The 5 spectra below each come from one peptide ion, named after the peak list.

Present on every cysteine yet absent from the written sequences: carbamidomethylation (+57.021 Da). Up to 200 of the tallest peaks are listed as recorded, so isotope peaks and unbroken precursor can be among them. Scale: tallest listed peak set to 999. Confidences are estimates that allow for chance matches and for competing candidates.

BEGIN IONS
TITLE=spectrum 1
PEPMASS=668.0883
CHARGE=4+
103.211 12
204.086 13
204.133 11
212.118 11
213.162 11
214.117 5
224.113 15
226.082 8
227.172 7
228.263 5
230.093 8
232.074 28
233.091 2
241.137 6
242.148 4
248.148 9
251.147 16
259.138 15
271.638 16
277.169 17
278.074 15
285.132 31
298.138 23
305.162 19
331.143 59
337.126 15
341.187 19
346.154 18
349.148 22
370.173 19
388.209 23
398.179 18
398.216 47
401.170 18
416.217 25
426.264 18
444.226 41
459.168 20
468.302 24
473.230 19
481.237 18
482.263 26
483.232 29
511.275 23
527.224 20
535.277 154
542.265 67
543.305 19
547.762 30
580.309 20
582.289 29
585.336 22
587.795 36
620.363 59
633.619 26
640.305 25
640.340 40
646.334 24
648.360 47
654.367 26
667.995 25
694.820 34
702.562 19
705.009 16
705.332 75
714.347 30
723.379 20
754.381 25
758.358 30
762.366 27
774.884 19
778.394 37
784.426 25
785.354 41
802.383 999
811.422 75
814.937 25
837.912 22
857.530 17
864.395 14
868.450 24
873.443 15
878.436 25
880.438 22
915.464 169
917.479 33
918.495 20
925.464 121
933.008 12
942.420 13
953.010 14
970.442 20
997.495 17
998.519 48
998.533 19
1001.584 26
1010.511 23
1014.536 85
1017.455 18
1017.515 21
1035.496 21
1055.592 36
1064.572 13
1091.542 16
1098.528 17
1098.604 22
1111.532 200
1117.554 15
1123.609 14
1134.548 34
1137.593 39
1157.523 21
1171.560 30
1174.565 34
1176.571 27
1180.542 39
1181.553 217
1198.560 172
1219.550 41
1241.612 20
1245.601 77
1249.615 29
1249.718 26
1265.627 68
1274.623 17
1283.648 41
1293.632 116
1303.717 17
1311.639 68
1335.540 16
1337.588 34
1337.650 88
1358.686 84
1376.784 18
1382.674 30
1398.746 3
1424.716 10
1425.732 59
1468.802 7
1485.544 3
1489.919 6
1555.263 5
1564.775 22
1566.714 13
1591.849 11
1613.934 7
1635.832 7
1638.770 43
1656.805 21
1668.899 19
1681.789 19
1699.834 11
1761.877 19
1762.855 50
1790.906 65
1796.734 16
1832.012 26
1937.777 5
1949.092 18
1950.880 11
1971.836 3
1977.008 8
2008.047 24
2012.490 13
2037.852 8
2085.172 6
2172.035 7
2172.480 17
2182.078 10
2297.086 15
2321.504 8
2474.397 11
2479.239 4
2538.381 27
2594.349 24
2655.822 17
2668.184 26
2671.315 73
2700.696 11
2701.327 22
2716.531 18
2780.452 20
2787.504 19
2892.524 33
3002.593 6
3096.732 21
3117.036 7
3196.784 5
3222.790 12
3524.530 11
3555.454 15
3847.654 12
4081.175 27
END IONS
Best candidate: FHIHLYNADSLIACVLPYHETR
Probability: 99%
Other possibilities: n/a
Mass error: +0.8 ppm
Peak labels: 232.074 is int AC, 251.147 is int HI, 259.138 is y2-NH3, 271.638 is y4^2, 285.132 is b2, 331.143 is int ACV, 349.148 is int YNA, 388.209 is int HIH, 398.179 is int PYH, 398.216 is b3, 444.226 is int IACV, 527.224 is int PYHE, 535.277 is b4, 542.265 is y4, 547.762 is b9-NH3^2, 582.289 is y15^3, 620.363 is a5, 648.360 is b5, 705.332 is y5, 785.354 is y6-NH3, 802.383 is y6, 811.422 is b6, 915.464 is y7, 925.464 is b7, 997.495 is y8-NH3, 1014.536 is y8, 1111.532 is b9, 1174.565 is y9, 1180.542 is b10-H2O, 1198.560 is b10, 1245.601 is y10, 1283.648 is a11, 1293.632 is b11-H2O, 1311.639 is b11, 1358.686 is y11, 1424.716 is b12, 1638.770 is b14-NH3, 1656.805 is y14-NH3

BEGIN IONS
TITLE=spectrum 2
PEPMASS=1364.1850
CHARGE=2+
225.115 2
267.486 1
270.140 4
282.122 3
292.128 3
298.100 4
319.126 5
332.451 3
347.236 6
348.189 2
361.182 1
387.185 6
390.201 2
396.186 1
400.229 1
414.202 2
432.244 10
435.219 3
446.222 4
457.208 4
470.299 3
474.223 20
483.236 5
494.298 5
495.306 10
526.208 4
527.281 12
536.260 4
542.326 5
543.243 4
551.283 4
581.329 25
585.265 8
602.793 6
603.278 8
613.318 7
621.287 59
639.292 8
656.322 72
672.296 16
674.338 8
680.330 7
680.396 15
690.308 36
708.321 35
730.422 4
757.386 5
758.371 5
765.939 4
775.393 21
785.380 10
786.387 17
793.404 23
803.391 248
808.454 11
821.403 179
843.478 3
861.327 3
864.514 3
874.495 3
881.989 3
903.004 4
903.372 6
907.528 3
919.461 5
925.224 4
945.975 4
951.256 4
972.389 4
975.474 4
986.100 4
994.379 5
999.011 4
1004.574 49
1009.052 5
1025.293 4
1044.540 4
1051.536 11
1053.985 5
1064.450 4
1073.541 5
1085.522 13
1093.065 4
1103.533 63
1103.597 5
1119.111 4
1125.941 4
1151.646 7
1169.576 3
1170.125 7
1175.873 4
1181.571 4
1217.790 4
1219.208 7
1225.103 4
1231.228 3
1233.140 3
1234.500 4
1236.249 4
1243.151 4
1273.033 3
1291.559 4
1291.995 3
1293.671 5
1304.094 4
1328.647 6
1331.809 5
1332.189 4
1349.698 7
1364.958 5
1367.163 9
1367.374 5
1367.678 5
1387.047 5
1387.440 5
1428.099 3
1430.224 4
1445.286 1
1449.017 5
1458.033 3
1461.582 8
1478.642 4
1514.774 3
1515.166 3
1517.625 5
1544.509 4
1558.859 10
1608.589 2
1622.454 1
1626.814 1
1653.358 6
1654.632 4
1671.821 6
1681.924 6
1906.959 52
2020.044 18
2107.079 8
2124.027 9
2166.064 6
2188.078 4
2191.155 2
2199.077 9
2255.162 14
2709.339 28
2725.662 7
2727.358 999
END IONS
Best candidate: SGSLEFSIPGQPNDFFPVQVSFISK
Probability: 90%
Other possibilities: n/a
Mass error: -1.4 ppm
Peak labels: 348.189 is int FSI, 387.185 is int GSLE, 390.201 is int LEF, 435.219 is int SFIS, 446.222 is a5, 474.223 is b5, 494.298 is y4, 581.329 is y5, 603.278 is b6-H2O, 621.287 is b6, 680.396 is y6, 690.308 is b7-H2O, 708.321 is b7, 793.404 is a8, 803.391 is b8-H2O, 808.454 is y7, 821.403 is b8, 907.528 is y8, 975.474 is b10, 1004.574 is y9, 1085.522 is b11-H2O, 1103.533 is b11, 1151.646 is y10, 1906.959 is y17, 2020.044 is y18, 2107.079 is y19, 2727.358 is precursor

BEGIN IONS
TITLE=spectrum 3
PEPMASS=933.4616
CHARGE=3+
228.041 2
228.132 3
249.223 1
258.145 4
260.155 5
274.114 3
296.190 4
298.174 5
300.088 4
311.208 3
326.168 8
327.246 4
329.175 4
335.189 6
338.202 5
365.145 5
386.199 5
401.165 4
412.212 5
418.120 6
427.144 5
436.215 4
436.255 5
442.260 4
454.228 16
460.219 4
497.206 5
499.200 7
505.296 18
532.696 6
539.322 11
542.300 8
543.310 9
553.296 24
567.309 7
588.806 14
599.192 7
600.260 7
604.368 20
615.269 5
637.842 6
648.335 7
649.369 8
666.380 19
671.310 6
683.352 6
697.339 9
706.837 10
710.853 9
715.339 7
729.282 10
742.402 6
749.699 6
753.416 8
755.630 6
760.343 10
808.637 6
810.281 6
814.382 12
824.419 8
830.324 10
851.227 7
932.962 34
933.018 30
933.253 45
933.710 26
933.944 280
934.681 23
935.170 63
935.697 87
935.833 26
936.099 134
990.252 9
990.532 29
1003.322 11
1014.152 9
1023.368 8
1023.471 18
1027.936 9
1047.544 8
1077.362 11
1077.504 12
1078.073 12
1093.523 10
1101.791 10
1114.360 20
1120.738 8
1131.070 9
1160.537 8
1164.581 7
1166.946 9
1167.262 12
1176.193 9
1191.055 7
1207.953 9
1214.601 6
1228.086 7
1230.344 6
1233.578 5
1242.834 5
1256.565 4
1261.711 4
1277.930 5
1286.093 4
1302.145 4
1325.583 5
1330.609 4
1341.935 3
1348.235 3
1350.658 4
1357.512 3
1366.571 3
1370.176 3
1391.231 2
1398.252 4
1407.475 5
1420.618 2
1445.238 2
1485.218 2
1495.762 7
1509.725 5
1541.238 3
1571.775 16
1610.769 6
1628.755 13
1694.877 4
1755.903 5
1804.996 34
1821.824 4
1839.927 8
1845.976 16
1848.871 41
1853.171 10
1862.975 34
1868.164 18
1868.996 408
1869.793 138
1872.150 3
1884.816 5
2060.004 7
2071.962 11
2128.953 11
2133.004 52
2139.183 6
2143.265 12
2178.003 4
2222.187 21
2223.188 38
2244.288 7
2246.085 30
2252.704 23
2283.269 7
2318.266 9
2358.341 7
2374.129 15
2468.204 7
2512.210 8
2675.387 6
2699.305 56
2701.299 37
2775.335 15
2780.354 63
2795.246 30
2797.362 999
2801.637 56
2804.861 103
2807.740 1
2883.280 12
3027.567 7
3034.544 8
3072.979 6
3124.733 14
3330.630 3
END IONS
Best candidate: VPDLQLSLGTFESQCHTGSHVGLSTK
Probability: 90%
Other possibilities: n/a
Mass error: -2.7 ppm
Peak labels: 335.189 is y3, 505.296 is y5, 553.296 is b5, 604.368 is y6, 666.380 is b6, 697.339 is y13-H2O^2, 753.416 is b7, 814.382 is y15^2, 1023.471 is y19^2, 2133.004 is y20, 2178.003 is b20-NH3, 2246.085 is y21, 2374.129 is y22, 2699.305 is y25

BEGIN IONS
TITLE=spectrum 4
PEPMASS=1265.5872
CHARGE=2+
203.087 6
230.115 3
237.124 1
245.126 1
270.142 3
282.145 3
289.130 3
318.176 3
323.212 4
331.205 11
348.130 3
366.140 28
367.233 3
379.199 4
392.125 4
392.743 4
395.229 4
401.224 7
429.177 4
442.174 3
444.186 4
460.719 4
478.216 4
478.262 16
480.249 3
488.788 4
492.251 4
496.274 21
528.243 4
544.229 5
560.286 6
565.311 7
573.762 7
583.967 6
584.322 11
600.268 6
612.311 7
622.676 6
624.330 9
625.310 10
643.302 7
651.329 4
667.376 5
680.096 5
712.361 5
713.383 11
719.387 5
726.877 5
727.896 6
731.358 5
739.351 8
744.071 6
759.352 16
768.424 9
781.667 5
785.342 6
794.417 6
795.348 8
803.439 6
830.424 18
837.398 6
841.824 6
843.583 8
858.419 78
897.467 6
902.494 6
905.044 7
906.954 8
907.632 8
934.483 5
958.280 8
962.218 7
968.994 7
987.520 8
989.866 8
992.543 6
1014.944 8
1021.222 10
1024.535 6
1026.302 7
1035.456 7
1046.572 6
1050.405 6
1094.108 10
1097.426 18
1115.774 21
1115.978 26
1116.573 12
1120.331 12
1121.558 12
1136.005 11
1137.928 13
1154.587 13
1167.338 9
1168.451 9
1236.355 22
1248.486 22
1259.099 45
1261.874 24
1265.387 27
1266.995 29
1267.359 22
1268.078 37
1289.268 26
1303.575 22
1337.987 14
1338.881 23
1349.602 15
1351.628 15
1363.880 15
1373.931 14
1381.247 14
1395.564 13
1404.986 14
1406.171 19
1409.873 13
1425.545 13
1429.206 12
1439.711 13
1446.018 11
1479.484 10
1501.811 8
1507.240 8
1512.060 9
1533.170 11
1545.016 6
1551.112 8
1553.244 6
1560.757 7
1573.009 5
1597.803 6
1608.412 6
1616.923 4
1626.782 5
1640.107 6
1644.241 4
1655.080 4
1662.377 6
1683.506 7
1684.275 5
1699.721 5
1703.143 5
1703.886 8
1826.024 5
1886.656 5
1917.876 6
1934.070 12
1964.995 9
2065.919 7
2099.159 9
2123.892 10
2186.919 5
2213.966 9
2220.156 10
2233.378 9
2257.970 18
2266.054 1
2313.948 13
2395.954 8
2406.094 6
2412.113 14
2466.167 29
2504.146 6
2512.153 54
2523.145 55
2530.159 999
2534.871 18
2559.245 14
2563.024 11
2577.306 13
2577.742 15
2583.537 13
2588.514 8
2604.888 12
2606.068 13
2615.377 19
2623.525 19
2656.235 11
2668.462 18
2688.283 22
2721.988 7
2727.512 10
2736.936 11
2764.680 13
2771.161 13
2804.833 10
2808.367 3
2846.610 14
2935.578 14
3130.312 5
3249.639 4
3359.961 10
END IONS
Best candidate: FLGFFM[+15.9949]VPAQSSWNYNFM[+15.9949]GVR
Probability: 90%
Other possibilities: n/a
Mass error: -0.4 ppm
Peak labels: 318.176 is b3, 331.205 is y3, 584.322 is a5, 612.311 is b5, 625.310 is y5, 731.358 is a6, 739.351 is y6, 759.352 is b6, 794.417 is b7-CH4SO, 830.424 is a7, 858.419 is b7, 2065.919 is y17, 2530.159 is precursor

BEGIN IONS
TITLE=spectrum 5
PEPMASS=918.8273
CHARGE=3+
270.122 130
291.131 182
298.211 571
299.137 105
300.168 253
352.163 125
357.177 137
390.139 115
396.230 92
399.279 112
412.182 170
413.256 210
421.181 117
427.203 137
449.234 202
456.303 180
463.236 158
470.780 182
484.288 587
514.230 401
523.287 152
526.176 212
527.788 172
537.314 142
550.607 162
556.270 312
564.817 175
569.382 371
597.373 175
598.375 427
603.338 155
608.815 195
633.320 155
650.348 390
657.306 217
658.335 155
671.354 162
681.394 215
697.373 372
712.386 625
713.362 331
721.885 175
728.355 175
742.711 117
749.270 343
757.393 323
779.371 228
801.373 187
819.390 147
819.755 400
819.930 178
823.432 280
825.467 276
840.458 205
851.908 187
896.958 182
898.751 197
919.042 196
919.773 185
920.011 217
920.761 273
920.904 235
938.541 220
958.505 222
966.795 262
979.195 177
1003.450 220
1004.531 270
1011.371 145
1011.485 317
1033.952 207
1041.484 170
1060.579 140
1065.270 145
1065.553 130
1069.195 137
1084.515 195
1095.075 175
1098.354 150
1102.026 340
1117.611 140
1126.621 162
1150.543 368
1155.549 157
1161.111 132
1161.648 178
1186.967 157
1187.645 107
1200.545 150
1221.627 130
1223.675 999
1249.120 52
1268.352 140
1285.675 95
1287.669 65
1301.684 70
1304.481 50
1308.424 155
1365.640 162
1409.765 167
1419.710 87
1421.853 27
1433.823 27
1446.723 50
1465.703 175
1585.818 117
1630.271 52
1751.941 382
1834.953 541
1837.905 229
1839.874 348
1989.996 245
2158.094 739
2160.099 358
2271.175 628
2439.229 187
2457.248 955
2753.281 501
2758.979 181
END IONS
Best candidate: AILWLENYLQTWPSTILVVSHDR
Probability: 99%
Other possibilities: n/a
Mass error: +2.2 ppm
Peak labels: 298.211 is b3, 357.177 is int LEN, 413.256 is int ILW, 427.203 is y3, 484.288 is b4, 514.230 is y4, 569.382 is a5, 597.373 is b5, 603.338 is y11-H2O^2, 712.386 is y6, 819.755 is y20^3, 819.930 is y14^2, 823.432 is b7-NH3, 825.467 is y7, 840.458 is b7, 938.541 is y8, 1126.621 is y10, 1223.675 is y11, 1285.675 is y21^2, 1409.765 is y12, 1751.941 is y15, 2158.094 is y18, 2271.175 is y19, 2439.229 is y20-H2O, 2457.248 is y20

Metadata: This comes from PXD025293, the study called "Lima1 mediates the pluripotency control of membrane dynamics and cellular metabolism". The sample was prepared from Mus musculus. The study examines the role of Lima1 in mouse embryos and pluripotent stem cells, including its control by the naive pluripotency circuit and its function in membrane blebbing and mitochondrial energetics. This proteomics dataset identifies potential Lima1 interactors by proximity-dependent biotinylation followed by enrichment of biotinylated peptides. Proximity-biotinylated lysates (1 mg) digested with LysC/trypsin; biotinylated peptides enriched with anti-biotin antibody beads; C18 Stage tips; nanoElute C18 90 min gradient; timsTOF Pro positive mode PASEF. Digest: trypsin. Run on timsTOF Pro. The software merged each recognised isotope cluster into one peak at charge 1.